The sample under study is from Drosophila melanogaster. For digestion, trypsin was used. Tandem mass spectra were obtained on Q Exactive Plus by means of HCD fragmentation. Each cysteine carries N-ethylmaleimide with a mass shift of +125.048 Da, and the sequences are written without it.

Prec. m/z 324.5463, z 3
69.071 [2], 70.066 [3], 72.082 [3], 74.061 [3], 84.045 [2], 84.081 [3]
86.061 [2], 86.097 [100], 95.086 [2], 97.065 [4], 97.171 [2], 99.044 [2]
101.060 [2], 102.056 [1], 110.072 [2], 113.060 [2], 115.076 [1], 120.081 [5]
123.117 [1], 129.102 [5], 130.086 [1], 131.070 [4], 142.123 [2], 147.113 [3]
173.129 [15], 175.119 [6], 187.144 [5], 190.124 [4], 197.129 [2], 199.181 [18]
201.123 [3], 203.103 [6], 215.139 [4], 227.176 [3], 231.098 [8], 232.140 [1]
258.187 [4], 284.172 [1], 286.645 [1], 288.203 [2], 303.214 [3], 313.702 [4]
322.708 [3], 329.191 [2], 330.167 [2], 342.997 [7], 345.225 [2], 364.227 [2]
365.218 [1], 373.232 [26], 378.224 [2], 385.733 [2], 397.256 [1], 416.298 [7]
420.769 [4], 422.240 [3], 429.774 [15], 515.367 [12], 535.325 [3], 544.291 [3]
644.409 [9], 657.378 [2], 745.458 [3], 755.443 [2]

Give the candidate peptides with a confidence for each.
LLTEVLKR (99%)

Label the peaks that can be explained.
y1 175.119
y2 303.214
y3 416.298
y4 515.367
y4^2+ 258.187
y5 644.409
y5^2+ 322.708
y6 745.458
y6^2+ 373.232
y7^2+ 429.774
b2 227.176
y5-H2O^2+ 313.702
y6-H2O^2+ 364.227
y7-H2O^2+ 420.769
a2 199.181
int(LT-CO) 187.144
int(LT-H2O) 197.129
int(TE-CO) 203.103
int(LT) 215.139
int(TE) 231.098
int(TEV) 330.167
imm. V 72.082
imm. T 74.061
imm. E-H2O 84.045
imm. K-NH3 84.081
imm. L/I 86.097
imm. E 102.056

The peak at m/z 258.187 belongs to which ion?
The peak at m/z 258.187 is assigned to y4^2+, which represents the last 4 residues (VLKR), charge 2+.

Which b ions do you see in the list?
b2.

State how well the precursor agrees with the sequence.
Since the calculated m/z is 324.5464, the error works out to -0.5 ppm.